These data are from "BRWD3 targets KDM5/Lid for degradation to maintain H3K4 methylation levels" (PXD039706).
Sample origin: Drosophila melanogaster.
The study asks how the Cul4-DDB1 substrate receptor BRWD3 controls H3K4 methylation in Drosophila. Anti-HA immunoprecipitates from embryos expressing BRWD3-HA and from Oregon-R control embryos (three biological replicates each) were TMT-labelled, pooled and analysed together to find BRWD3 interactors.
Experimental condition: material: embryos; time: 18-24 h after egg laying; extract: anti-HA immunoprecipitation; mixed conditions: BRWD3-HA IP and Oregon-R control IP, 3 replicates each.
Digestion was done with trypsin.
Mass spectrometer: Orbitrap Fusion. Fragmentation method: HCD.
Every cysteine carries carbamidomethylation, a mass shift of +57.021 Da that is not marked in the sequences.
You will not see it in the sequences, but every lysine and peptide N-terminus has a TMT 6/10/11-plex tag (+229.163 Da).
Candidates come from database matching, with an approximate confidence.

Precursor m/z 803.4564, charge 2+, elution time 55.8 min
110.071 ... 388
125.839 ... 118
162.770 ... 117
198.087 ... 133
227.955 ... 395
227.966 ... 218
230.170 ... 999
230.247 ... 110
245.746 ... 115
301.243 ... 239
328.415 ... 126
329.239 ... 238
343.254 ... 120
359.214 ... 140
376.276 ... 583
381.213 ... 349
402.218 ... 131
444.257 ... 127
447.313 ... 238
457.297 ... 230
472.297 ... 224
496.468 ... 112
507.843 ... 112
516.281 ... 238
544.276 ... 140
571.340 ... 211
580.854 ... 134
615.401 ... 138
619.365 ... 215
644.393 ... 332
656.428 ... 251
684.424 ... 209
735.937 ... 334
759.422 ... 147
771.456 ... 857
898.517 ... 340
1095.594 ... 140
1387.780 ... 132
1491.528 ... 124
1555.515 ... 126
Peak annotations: 376.276 (y1), 447.313 (y2), 329.239 (b1), 457.297 (b2), 571.340 (b3), 684.424 (b4), 898.517 (b6), 644.393 (y4-CH4SO), 759.422 (y5-CH4SO), 1095.594 (b8-CH4SO), 301.243 (a1), 656.428 (a4), 771.456 (precursor-CH4SO(2+)), 230.170 (cleaved tag)
ID: VQNLVDM(+15.99)NAK
Certainty: 99%
Calculated mass: 1604.8962 Da
Share of listed intensity explained: 52%
Bond coverage: 7 of 9
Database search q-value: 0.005
Protein: GH11935p (Ostgamma, Q8SY53)
Residues: 38-47
Protein's organism: Drosophila melanogaster